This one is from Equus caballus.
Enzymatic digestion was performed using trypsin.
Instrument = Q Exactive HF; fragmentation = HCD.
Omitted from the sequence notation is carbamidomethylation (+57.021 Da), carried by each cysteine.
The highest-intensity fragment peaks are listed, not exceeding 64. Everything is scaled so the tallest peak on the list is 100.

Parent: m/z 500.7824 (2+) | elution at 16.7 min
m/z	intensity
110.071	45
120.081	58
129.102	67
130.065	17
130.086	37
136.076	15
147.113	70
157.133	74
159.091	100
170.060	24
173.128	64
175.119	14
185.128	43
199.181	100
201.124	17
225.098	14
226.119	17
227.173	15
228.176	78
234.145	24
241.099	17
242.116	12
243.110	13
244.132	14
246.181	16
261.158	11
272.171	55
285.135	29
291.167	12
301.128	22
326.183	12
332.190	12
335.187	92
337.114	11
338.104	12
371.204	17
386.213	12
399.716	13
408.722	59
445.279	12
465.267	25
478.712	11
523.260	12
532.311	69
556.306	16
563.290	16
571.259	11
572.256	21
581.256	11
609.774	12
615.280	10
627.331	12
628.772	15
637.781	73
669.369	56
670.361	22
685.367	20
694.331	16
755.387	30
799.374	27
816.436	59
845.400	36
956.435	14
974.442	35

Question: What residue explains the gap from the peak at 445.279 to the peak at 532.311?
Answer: Measured gap 87.032 versus residue mass 87.032: a match to serine (S).

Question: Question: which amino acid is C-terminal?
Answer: That is lysine (K).

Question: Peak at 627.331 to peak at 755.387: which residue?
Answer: They sit 128.056 apart, and that matches glutamine (Q) (residue mass 128.059).

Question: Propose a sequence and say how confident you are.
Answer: ALFHSAQVK
Estimated confidence: firm, 99%

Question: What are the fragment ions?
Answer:
110.071,immonium H
120.081,immonium F
129.102,y1-H2O
130.086,y1-NH3
147.113,y1
157.133,a2
185.128,b2
246.181,y2
326.183,y6-H2O^2
335.187,y6^2
399.716,y7-H2O^2
408.722,y7^2
445.279,y4
465.267,y8^2
532.311,y5
627.331,b6
669.369,y6
755.387,b7
816.436,y7